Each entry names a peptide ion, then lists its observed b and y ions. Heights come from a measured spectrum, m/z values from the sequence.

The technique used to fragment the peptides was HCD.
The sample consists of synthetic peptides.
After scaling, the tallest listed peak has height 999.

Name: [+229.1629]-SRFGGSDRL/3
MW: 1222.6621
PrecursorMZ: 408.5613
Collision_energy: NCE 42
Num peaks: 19
132.102 222 y1
202.119 44 y3++
237.155 733 b2++
245.635 67 y4++
288.203 999 y2
310.690 44 b3++
317.202 799 b1
339.200 67 b4++
367.711 178 b5++
403.230 266 y3
411.227 178 b6++
454.241 89 y8++
468.740 955 b7++
473.303 44 b2
490.262 266 y4
547.283 377 y5
604.305 733 y6
751.373 244 y7
936.474 44 b7

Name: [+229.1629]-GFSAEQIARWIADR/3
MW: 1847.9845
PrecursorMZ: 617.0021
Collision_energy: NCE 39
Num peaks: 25
175.119 999 y1
287.192 50 b1
290.146 40 y2
361.183 180 y3
408.727 10 y6++
434.260 60 b2
444.246 30 y7++
474.267 90 y4
500.788 20 y8++
521.292 140 b3
564.817 250 y9++
592.329 310 b4
595.330 210 b9++
660.346 220 y5
664.857 30 y11++
688.370 110 b10++
708.373 60 y12++
721.372 320 b5
744.912 110 b11++
780.430 90 b12++
781.907 30 y13++
837.944 679 b13++
849.430 220 b6
962.514 30 b7
1033.552 30 b8

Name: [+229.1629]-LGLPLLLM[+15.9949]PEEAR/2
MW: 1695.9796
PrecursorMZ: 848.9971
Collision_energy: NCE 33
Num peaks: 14
175.119 200 y1
246.156 260 y2
343.254 340 b1
375.199 130 y3
400.276 529 b2
513.360 999 b3
601.294 150 y5
723.497 240 b5
836.581 280 b6
949.665 270 b7
974.498 30 y8
1096.700 80 b8
1184.634 240 y10
1354.740 40 y12

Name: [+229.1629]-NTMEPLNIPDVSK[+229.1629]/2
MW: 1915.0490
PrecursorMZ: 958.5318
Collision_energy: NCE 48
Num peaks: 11
344.213 979 b1
376.276 300 y1
445.261 999 b2
463.308 320 y2
562.376 260 y3
576.301 440 b3
705.344 490 b4
774.456 230 y5
802.397 140 b5
915.481 60 b6
1029.524 50 b7

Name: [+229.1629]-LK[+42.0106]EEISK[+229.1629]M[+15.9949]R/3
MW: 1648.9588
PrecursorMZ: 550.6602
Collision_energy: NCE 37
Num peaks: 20
175.119 999 y1
257.184 170 b2++
321.705 190 b3++
322.154 20 y2
340.210 20 y3++
343.254 470 b1
383.726 30 y4++
386.226 80 b4++
440.268 310 y5++
486.284 40 b6++
504.789 120 y6++
513.360 549 b2
642.402 619 b3
654.363 40 y8++
664.913 280 b7++
679.412 240 y3
738.431 100 b8++
771.445 619 b4
884.529 90 b5
971.561 40 b6

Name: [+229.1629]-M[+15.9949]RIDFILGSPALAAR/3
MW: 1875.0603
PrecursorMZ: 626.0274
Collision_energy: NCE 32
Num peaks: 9
175.119 333 y1
299.687 166 y6++
381.212 999 b4++
511.289 166 b6++
567.831 166 b7++
598.367 500 y6
742.421 500 y8
855.505 166 y9
1115.657 333 y11

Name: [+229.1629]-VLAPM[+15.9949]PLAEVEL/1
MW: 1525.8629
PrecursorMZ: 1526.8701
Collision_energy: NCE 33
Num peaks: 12
329.239 310 b1
442.323 559 b2
513.360 999 b3
610.413 100 b4
757.448 220 b5
770.429 160 y7
967.585 80 b7
1014.518 130 y9
1038.622 80 b8
1167.665 90 b9
1266.733 80 b10
1395.776 30 b11

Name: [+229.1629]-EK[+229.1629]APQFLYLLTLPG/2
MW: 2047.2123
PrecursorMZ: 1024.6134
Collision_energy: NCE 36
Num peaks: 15
173.092 120 y2
286.176 20 y3
359.213 10 b1
636.889 819 b7++
716.471 30 b2
718.421 999 b8++
774.963 490 b9++
787.508 80 b3
831.505 70 b10++
882.029 10 b11++
1012.619 30 b5
1159.688 50 b6
1272.772 70 b7
1435.835 40 b8
1548.919 20 b9

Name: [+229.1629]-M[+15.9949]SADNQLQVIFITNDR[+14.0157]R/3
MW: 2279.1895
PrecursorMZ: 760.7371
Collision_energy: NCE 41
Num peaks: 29
173.121 999 y2++
175.119 619 y1
230.635 40 y3++
338.180 50 y5++
345.236 509 y2
377.206 90 b1
394.722 60 y6++
464.238 150 b2
468.257 120 y7++
524.799 90 y8++
535.275 260 b3
574.333 70 y9++
638.362 50 y10++
650.302 290 b4
675.353 70 y5
694.904 40 y11++
758.933 40 y12++
764.345 190 b5
788.437 30 y6
815.955 230 y13++
873.468 40 y14++
892.403 330 b6
908.987 120 y15++
935.506 90 y7
952.503 100 y16++
1005.487 130 b7
1048.590 90 y8
1133.546 40 b8
1147.658 20 y9